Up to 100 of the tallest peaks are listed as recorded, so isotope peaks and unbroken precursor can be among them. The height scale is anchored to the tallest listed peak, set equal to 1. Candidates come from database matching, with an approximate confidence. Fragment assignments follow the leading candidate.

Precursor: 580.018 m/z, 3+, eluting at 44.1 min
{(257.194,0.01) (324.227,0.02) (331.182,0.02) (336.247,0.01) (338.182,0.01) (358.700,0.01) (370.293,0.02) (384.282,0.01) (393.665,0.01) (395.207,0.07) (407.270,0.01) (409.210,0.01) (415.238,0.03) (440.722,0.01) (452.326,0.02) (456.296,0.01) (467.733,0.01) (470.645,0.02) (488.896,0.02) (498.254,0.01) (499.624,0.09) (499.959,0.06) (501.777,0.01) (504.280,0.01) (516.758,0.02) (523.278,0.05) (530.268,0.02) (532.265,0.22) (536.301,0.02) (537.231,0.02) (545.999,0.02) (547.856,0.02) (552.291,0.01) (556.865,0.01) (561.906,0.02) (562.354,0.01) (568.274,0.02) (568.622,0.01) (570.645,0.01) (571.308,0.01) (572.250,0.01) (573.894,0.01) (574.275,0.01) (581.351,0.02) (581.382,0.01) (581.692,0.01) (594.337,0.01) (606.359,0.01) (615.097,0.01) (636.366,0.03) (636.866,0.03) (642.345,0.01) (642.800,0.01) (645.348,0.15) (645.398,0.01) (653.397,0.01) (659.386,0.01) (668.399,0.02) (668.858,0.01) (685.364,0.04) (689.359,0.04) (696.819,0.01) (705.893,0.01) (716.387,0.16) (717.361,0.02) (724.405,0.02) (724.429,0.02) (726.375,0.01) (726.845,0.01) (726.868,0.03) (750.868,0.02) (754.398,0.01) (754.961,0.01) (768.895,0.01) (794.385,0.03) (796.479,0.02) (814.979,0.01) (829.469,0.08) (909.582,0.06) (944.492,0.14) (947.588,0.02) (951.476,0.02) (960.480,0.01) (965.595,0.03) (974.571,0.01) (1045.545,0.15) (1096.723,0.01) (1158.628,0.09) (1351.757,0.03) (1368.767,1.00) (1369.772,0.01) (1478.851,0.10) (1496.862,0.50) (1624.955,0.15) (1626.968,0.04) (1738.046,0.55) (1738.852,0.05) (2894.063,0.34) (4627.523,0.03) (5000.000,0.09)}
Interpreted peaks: int(PLI) (324.227); y6++ (358.700); y3+ (395.207); y7++ (415.238); int(KPLI) (452.326); y13+++ (499.624); y13+++ 13C (499.959); y9++ (523.278); y4+ (532.265); y10-NH3++ (571.308); y11++ (636.366); y11++ 13C (636.866); y5+ (645.348); y6+ (716.387); y7+ (829.469); b8+ (909.582); y8+ (944.492); y9+ (1045.545); y10+ (1158.628); y12+ (1368.767); y12+ 13C (1369.772); y13-H2O+ (1478.851); y13+ (1496.862); y14+ (1624.955); prec+ (1738.046)
Suggested sequence: IKKPLITDLALHYGR - 99%
Mods: none | Bond coverage: 12 of 14 | Source protein: ATPase AAA-type core domain-containing protein (EDS130_LOCUS594, A0A814QYB9) | Location: 199-213

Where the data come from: This one is from Adineta vaga. Sample details: material: whole animal soluble protein extract. The enzyme used for digestion was trypsin. What were the spectra measured on? timsTOF Pro.